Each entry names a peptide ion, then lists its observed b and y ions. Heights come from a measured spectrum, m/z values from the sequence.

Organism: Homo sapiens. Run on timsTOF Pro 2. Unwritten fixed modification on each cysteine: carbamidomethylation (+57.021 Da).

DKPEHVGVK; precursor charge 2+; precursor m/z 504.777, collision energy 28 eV
244.1292 <15%> = b2
303.2027 <23%> = y3
470.2245 <42%> = b4
539.3300 <12%> = y5
668.3726 <13%> = y6
706.3519 <8%> = b6
765.4254 <100%> = y7
862.4418 <10%> = b8

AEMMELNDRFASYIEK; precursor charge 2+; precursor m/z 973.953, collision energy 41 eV
332.1275 <73%> = b3
389.2395 <79%> = y3
463.1679 <75%> = b4
552.3028 <43%> = y4
592.2106 <75%> = b5
639.3348 <100%> = y5
705.2946 <59%> = b6
710.3719 <37%> = y6
819.3375 <21%> = b7
857.4404 <23%> = y7
934.3645 <54%> = b8
1090.4656 <51%> = b9
1128.5684 <45%> = y9
1308.5712 <43%> = b11
1395.6031 <29%> = b12

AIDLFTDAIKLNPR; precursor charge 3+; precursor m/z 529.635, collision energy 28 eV
300.1554 <24%> = b3
386.2146 <18%> = y3
499.2987 <19%> = y4
514.2984 <33%> = y9++
587.8326 <21%> = y10++
627.3937 <21%> = y5
644.3746 <16%> = y11++
701.8881 <100%> = y12++
706.8928 <22%> = b13++
740.4777 <40%> = y6
758.4301 <28%> = y13++
811.5148 <12%> = y7
926.5418 <8%> = y8
1027.5895 <10%> = y9
1174.6578 <6%> = y10

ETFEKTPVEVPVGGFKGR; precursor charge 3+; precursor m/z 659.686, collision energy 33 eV
231.0975 <20%> = b2
311.1770 <24%> = y6++
360.2354 <18%> = y3
360.7112 <19%> = y7++
378.1660 <8%> = b3
409.2376 <65%> = y8++
458.7718 <29%> = y9++
466.7398 <30%> = b8++
507.2086 <14%> = b4
531.2611 <28%> = b9++
564.3253 <17%> = y5
580.7953 <17%> = b10++
621.3467 <100%> = y6
621.3537 <47%> = y12++
629.3217 <14%> = b11++
635.3035 <28%> = b5
671.8775 <16%> = y13++
720.4152 <65%> = y7
735.9250 <17%> = y14++
736.3512 <32%> = b6
800.4463 <32%> = y15++
817.4679 <68%> = y8
833.4040 <7%> = b7
873.9805 <31%> = y16++
916.5363 <45%> = y9
932.4724 <5%> = b8
1045.5789 <8%> = y10
1061.5150 <31%> = b9
1144.6473 <8%> = y11
1160.5834 <22%> = b10
1241.7001 <16%> = y12

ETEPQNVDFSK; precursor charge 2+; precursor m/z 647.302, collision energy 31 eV
231.0975 <49%> = b2
381.2133 <24%> = y3
496.2402 <23%> = y4
585.2515 <15%> = b5
595.3086 <24%> = y5
709.3515 <100%> = y6
837.4101 <22%> = y7
934.4629 <48%> = y8
1063.5055 <36%> = y9

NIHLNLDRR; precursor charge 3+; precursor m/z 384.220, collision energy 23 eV
331.2201 <7%> = y2
337.1906 <12%> = y5++
393.7327 <18%> = y6++
446.2470 <12%> = y3
462.2621 <100%> = y7++
518.8041 <15%> = y8++
559.3311 <3%> = y4
673.3740 <7%> = y5
786.4581 <23%> = y6

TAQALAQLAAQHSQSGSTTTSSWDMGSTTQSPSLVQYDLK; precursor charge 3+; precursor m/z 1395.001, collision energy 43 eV
260.1969 <68%> = y2
375.2238 <86%> = y3
666.3457 <51%> = y5
1062.5830 <39%> = y9
1149.6150 <30%> = y10
1166.0441 <71%> = y21++
1378.7213 <48%> = y12
1561.2100 <100%> = b31++

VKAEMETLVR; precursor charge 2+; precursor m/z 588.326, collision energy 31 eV
228.1707 <9%> = b2
274.1874 <3%> = y2
299.2078 <3%> = b3
387.2714 <3%> = y3
428.2504 <11%> = b4
488.3191 <9%> = y4
559.2908 <3%> = b5
617.3617 <24%> = y5
688.3334 <6%> = b6
748.4022 <40%> = y6
789.3811 <3%> = b7
877.4448 <24%> = y7
902.4652 <9%> = b8
948.4819 <100%> = y8
1001.5336 <4%> = b9
1076.5769 <6%> = y9

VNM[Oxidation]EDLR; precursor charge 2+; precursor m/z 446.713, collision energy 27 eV
288.2030 <59%> = y2
361.1540 <43%> = b3
403.2299 <56%> = y3
490.1966 <19%> = b4
532.2725 <46%> = y4
679.3079 <100%> = y5
793.3509 <56%> = y6

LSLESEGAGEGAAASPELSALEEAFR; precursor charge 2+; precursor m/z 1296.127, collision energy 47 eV
393.2245 <52%> = y3
530.2820 <52%> = b5
651.3097 <12%> = y5
659.3246 <68%> = b6
716.3461 <59%> = b7
764.3937 <51%> = y6
787.3832 <27%> = b8
835.4308 <29%> = y7
844.4047 <100%> = b9
922.4629 <67%> = y8
1035.5470 <53%> = y9
1101.5059 <53%> = b12
1172.5430 <67%> = b13
1243.5801 <53%> = b14
1261.6423 <45%> = y11
1348.6743 <52%> = y12
1490.7485 <25%> = y14

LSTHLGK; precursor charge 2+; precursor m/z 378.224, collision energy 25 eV
204.1343 <13%> = y2
317.2183 <27%> = y3
439.2299 <42%> = b4
454.2773 <32%> = y4
552.3140 <12%> = b5
555.3250 <25%> = y5
609.3355 <21%> = b6
642.3569 <100%> = y6